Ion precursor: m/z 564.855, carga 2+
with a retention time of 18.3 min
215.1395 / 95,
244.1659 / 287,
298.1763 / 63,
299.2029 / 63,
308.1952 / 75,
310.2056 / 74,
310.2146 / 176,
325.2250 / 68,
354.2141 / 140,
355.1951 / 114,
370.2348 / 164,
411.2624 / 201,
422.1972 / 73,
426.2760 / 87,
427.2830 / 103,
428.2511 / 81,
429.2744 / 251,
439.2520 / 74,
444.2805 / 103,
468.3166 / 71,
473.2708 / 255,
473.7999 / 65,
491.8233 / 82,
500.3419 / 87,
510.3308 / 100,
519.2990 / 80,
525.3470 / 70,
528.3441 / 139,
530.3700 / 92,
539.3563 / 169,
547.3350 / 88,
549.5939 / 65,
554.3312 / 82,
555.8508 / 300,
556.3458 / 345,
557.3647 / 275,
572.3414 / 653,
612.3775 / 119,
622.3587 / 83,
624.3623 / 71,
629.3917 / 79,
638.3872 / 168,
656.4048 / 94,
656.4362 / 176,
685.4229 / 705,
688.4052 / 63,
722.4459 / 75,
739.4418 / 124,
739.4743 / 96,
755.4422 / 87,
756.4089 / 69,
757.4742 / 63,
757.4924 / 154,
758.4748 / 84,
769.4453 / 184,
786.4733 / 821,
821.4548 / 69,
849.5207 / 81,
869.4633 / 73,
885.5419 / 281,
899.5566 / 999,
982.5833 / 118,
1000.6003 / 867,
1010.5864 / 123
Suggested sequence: KTLTLVTQPK
Confidence: 0.99
Modified residues: none | Molecular formula: C51H93N13O15 | Monoisotopic mass: 1127.6914 Da | Bond coverage: 9 of 9
What each peak is:
215.1395 / 95 (internal TL),
244.1659 / 287 (y2),
298.1763 / 63 (none),
299.2029 / 63 (none),
308.1952 / 75 (none),
310.2056 / 74 (none),
310.2146 / 176 (none),
325.2250 / 68 (b3-H2O),
354.2141 / 140 (y3-H2O),
355.1951 / 114 (y3-NH3),
370.2348 / 164 (b7-H2O 2+),
411.2624 / 201 (none),
422.1972 / 73 (none),
426.2760 / 87 (b4-H2O),
427.2830 / 103 (none),
428.2511 / 81 (none),
429.2744 / 251 (none),
439.2520 / 74 (none),
444.2805 / 103 (b4),
468.3166 / 71 (none),
473.2708 / 255 (y4),
473.7999 / 65 (none),
491.8233 / 82 (none),
500.3419 / 87 (none),
510.3308 / 100 (none),
519.2990 / 80 (none),
525.3470 / 70 (none),
528.3441 / 139 (none),
530.3700 / 92 (none),
539.3563 / 169 (b5-H2O),
547.3350 / 88 (none),
549.5939 / 65 (none),
554.3312 / 82 (y5-H2O),
555.8508 / 300 (precursor-H2O 2+),
556.3458 / 345 (precursor-NH3 2+),
557.3647 / 275 (b5),
572.3414 / 653 (y5),
612.3775 / 119 (none),
622.3587 / 83 (none),
624.3623 / 71 (none),
629.3917 / 79 (none),
638.3872 / 168 (none),
656.4048 / 94 (none),
656.4362 / 176 (b6),
685.4229 / 705 (y6),
688.4052 / 63 (none),
722.4459 / 75 (none),
739.4418 / 124 (none),
739.4743 / 96 (b7-H2O),
755.4422 / 87 (none),
756.4089 / 69 (none),
757.4742 / 63 (b7),
757.4924 / 154 (none),
758.4748 / 84 (none),
769.4453 / 184 (y7-NH3),
786.4733 / 821 (y7),
821.4548 / 69 (none),
849.5207 / 81 (none),
869.4633 / 73 (none),
885.5419 / 281 (b8),
899.5566 / 999 (y8),
982.5833 / 118 (b9),
1000.6003 / 867 (y9),
1010.5864 / 123 (none)

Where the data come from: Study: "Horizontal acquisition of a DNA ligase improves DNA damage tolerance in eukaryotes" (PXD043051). Sample species: Adineta vaga. Recorded for this sample: material: whole animal soluble protein extract. Protease: trypsin. Source instrument: timsTOF Pro.